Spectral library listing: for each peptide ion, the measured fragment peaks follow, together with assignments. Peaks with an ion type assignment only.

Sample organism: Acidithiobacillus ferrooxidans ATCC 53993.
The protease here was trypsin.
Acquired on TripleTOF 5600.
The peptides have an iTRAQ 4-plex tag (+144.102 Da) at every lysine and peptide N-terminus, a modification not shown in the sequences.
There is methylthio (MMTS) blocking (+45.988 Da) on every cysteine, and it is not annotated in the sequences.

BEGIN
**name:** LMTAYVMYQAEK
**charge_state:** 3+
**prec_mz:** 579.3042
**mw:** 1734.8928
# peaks
104.055 : 133 immonium M
136.076 : 699 immonium Y
145.110 : 386 tag ion
230.201 : 141 a1
258.194 : 222 b1
291.218 : 994 y1
402.240 : 320 y2-18
420.259 : 351 y2
472.275 : 538 b3-18
490.285 : 281 b3
491.286 : 679 y3
543.307 : 469 b4-18
561.313 : 999 b4
573.308 : 291 precursor-18^3+
601.344 : 135 y4-18
602.325 : 352 y4-17
619.342 : 228 y4
706.368 : 155 b5-18
724.383 : 779 b5
782.415 : 364 y5
823.448 : 382 b6
END
Conf.: 0.99

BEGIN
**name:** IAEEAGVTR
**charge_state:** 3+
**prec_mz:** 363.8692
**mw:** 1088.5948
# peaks
102.056 : 147 immonium E
145.110 : 502 tag ion
175.117 : 269 y1
230.197 : 231 a1
258.195 : 419 b1
259.136 : 339 y2-17
276.164 : 428 y2
329.236 : 309 b2
375.229 : 181 y3
430.283 : 294 a3
432.255 : 999 y4
458.277 : 765 b3
503.287 : 187 y5
587.312 : 163 b4
632.342 : 44 y6
END
Conf.: 0.99

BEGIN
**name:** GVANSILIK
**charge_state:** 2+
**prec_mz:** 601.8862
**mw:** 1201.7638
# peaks
145.111 : 185 tag ion
202.134 : 192 b1
273.207 : 197 a2
291.216 : 999 y1
301.199 : 434 b2
344.247 : 117 a3
372.238 : 247 b3
404.301 : 740 y2
486.281 : 283 b4
517.379 : 278 y3
555.304 : 124 b5-18
556.293 : 210 b5-17
573.313 : 294 b5
668.392 : 162 b6-18
686.394 : 345 b6
799.482 : 213 b7
902.579 : 166 y7
912.550 : 127 b8
END
Conf.: 0.99

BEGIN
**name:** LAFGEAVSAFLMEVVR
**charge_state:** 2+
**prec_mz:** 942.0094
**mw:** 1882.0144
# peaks
145.109 : 286 tag ion
175.116 : 95 y1
258.196 : 283 b1
306.145 : 70 internal-SAF
329.230 : 294 b2
373.254 : 143 y3
448.303 : 230 a3
476.299 : 274 b3
533.318 : 239 b4
633.333 : 89 y5
634.364 : 155 a5
662.357 : 605 b5
733.398 : 439 b6
746.418 : 136 y6
832.467 : 225 b7
893.489 : 185 y7
919.500 : 83 b8
964.525 : 216 y8
972.517 : 125 b9-18
1051.548 : 814 y9
1137.611 : 89 b10
1150.621 : 434 y10
1221.663 : 636 y11
1350.705 : 314 y12
1389.708 : 84 y13-18
1407.726 : 999 y13
1536.799 : 78 y14-18
1554.791 : 742 y14
1607.837 : 82 y15-18
1625.833 : 908 y15
END
Conf.: 0.99

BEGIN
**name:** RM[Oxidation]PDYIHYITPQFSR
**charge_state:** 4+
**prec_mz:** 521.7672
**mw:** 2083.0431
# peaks
110.072 : 999 immonium H
136.077 : 755 immonium Y
175.118 : 226 y1
409.217 : 253 y3
537.267 : 314 b7^2+
596.323 : 761 b4-64
634.328 : 772 y5
660.323 : 710 b4
735.369 : 291 y6
759.386 : 716 b5-64
823.383 : 442 b5
872.466 : 542 b6-64
908.474 : 307 a6
936.469 : 588 b6
END
Conf.: 0.99